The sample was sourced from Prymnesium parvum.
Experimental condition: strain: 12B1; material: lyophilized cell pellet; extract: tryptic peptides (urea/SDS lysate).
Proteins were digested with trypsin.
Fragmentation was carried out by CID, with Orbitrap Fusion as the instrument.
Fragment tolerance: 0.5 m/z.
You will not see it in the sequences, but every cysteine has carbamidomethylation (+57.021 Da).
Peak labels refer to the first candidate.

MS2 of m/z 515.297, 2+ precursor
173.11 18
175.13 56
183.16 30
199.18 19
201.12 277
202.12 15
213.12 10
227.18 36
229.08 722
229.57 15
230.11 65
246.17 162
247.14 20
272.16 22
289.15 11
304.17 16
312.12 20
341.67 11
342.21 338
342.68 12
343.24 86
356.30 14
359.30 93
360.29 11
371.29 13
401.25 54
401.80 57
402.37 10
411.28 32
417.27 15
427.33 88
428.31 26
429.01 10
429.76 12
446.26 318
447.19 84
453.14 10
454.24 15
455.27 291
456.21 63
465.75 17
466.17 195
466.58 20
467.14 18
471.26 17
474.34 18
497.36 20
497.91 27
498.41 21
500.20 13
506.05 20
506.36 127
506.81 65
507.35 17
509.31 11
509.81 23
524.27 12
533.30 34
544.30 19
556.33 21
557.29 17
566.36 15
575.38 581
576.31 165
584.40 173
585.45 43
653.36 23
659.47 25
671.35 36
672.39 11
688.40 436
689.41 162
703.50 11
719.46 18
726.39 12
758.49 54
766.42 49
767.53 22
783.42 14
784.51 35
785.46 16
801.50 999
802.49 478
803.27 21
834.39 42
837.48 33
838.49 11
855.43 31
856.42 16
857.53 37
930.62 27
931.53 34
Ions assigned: y1 = 175.13; a2 = 201.12; b2 = 229.08; y2 = 246.17; b3 = 342.21; y3 = 359.30; y3 M+1 = 360.29; y7++ = 401.25; a4 = 427.33; y4 = 446.26; y4 M+1 = 447.19; b4 = 455.27; b4 M+1 = 456.21; y8++ = 466.17; p-H2O++ = 506.36; a5 = 556.33; y5 = 575.38; y5 M+1 = 576.31; b5 = 584.40; b5 M+1 = 585.45; b6-H2O = 653.36; y6 = 688.40; y6 M+1 = 689.41; b7-H2O = 766.42; b7-H2O M+1 = 767.53; y7 = 801.50; y7 M+1 = 802.49; b8-H2O = 837.48; b8-H2O M+1 = 838.49; b8 = 855.43; b8 M+1 = 856.42; y8 = 930.62
Best hit: VELLESIAR (99%)
Modifications: none
Elemental formula: C45H80N12O15
Theoretical neutral mass: 1028.5866 Da
Matched intensity: 82%
Bonds covered: 8 of 8
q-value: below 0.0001
Species: Prymnesium parvum
Order not fixed by the main ion series: none